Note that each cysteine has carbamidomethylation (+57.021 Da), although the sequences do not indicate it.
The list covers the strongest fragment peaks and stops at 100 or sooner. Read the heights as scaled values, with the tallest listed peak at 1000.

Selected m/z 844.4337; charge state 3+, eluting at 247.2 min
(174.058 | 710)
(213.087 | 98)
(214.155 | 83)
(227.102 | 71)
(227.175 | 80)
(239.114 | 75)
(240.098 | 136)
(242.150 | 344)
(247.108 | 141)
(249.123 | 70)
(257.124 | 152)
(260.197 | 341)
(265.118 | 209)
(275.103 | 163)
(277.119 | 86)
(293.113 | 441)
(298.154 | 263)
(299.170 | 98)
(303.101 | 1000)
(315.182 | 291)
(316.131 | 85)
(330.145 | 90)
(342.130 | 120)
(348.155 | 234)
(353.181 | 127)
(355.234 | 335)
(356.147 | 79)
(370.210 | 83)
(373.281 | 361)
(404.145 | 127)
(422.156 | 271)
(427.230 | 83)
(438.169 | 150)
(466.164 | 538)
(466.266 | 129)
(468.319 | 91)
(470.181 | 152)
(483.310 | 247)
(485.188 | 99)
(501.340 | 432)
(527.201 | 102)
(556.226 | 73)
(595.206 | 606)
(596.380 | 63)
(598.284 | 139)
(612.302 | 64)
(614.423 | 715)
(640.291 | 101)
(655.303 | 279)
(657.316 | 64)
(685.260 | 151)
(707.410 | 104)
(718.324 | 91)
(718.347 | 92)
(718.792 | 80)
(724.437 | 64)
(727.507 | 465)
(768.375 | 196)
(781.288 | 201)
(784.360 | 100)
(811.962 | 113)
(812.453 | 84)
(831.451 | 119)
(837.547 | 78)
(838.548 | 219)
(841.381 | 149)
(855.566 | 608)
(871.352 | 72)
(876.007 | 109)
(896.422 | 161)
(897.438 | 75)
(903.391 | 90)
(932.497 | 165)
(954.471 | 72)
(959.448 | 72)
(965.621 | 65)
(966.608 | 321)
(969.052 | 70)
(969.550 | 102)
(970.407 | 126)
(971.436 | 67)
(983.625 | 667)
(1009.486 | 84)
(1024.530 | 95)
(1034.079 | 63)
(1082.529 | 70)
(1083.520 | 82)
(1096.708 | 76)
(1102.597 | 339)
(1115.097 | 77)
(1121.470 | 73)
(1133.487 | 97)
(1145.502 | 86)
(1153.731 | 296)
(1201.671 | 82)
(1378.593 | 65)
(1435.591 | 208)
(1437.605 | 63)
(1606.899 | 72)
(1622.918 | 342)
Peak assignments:
* 260.197 = y2 +LK
* 373.281 = y3 +L
* 501.340 = y4 +Q
* 614.423 = y5 +L
* 727.507 = y6 +I
* 855.566 = y7 +Q
* 983.625 = y8 +Q
* 1096.708 = y9 +L
* 1153.731 = y10 +G
* 1622.918 = y14
* 811.962 = y14^2+
* 876.007 = y15^2+ +K
* 969.052 = y16^2+ +W
* 1115.097 = y18^2+ +YE
* 174.058 = b1 +[+42.0106]-M
* 303.101 = b2 +E
* 466.164 = b3 +Y
* 595.206 = b4 +E
* 781.288 = b5 +W
* 1121.470 = b8 +KPD
* 1435.591 = b11 +EQG
* 838.548 = y7-NH3
* 275.103 = a2
* 438.169 = a3
* 213.087 = internal-PD
* 214.155 = internal-LQ-CO
* 227.175 = internal-IL
* 242.150 = internal-LQ
* 257.124 = internal-QQ
* 265.118 = internal-EY-CO
* 293.113 = internal-EY
* 299.170 = internal-QGL
* 315.182 = internal-WK
* 316.131 = internal-EW
* 342.130 = internal-PDE
* 355.234 = internal-QIL
* 370.210 = internal-LQQ
* 404.145 = internal-EYE-H2O
* 422.156 = internal-EYE
* 427.230 = internal-QGLQ
* 468.319 = internal-ILQL
* 640.291 = internal-PDEQGL
* 969.550 = y16^2+ isotope
Rank 1: [+42.0106]-MEYEWKPDEQGLQQILQLLK
Chance of being right: 99%
Modified residues: acetylation on the N-terminus
Theoretical neutral mass: 2530.2778 Da
Precursor error: +0.6 ppm
Bond coverage: 16 of 19
From protein: Transportin-1 (TNPO1, Q92973)
Location: 9-28

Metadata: The sample originates from Homo sapiens. Recorded for this sample: material: high-grade serous ovarian tumour tissue; clinical group: high-grade serous ovarian cancer. Digested with trypsin. Frag. method: HCD.